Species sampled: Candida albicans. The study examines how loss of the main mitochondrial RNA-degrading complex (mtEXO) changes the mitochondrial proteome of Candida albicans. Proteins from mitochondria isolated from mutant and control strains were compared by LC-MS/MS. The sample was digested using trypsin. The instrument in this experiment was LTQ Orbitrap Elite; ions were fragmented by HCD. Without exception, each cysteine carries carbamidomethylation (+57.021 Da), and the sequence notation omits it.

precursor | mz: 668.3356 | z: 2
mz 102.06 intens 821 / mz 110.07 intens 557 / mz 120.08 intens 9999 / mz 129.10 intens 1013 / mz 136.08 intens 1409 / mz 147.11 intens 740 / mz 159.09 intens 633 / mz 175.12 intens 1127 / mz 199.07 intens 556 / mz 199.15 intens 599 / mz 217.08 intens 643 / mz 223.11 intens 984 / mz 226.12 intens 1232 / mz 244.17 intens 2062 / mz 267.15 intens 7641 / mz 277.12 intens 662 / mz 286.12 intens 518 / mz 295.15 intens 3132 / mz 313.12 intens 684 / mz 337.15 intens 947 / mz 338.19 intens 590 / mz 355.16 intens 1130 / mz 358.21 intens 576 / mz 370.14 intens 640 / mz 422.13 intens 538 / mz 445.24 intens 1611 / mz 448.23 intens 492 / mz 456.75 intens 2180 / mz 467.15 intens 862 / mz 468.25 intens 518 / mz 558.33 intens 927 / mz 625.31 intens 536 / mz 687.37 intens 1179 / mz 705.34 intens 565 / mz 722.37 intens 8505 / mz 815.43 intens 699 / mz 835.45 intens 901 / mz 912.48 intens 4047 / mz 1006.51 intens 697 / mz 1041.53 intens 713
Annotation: 147.11: y1 +K, 244.17: y2 +P, 358.21: y3 +N, 445.24: y4 +S, 558.33: y5 +I, 687.37: y6 +E, 815.43: y7 +Q, 912.48: y8 +P, 456.75: y8(2+), 1041.53: y9 +E, 295.15: b2 +FF, 129.10: y1-18, 448.23: y8-17(2+), 267.15: a2, 226.12: internal-PQ, 277.12: internal-FE, 337.15: internal-EPQ-18, 355.16: internal-EPQ, 468.25: internal-PQEI, 102.06: immonium E, 120.08: immonium F
Best match: FFEPQEISNPK (prob. 99%)
Modified residues: none
Molecular formula: C62H90N14O19
Theoretical neutral mass: 1334.6507 Da
Explained intensity: 66%
Cleavages seen: 9 of 10
Species: Candida albicans
Observed mass: 1334.657 Da
Residues the ladder does not order: none
Probably mixed in: ESNGNIPTWYR, 2+, precursor 668.82. Ions: 175.12: y1, 217.08: b2, 338.19: y2, 625.31: y4, 722.37: y5, 835.45: y6, 1006.51: y8